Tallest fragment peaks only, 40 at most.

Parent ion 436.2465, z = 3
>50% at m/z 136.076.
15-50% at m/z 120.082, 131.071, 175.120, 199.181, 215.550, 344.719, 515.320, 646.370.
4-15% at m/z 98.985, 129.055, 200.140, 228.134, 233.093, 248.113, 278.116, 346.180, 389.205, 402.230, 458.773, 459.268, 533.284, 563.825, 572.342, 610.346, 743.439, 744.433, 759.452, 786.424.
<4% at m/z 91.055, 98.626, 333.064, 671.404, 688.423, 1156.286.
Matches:
1. YNLIDFPLRR (prob. 99%)
Mods: none | Formula: C61H95N17O15 | Precursor mass error: -1.3 ppm | Backbone bonds with an ion: 6 of 9 | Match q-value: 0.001 | Source protein: GTP:AMP phosphotransferase (GAK, Q8I1T1) | Protein positions: 198-207 | Protein's organism: Plasmodium falciparum | Precursor neutral mass: 1305.718 Da
Interpreted peaks: {"136.076": "Y immonium", "344.719": "y5(2+)", "120.082": "F immonium", "175.120": "y1", "515.320": "y8(2+)", "278.116": "b2", "572.342": "y9(2+)", "402.230": "y6(2+)", "228.134": "NL internal", "200.140": "NL-CO internal", "786.424": "y6-NH3", "458.773": "y7(2+)", "563.825": "y9-NH3(2+)", "688.423": "y5", "671.404": "y5-NH3"}

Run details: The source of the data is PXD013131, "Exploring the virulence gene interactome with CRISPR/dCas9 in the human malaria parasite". The sample analysed here came from Plasmodium falciparum 3D7. Formaldehyde cross-linked ring-stage parasites, nuclear chromatin sonicated, anti-HA immunoprecipitation of dCas9-3HA, on-bead trypsin/LysC digestion, C18 StageTip desalting; nanoLC-MS/MS data-dependent label-free on Q Exactive HF-X. Recorded for this sample: strain: 3D7. Cleavage enzyme: trypsin. Instrument: Q Exactive HF-X, HCD.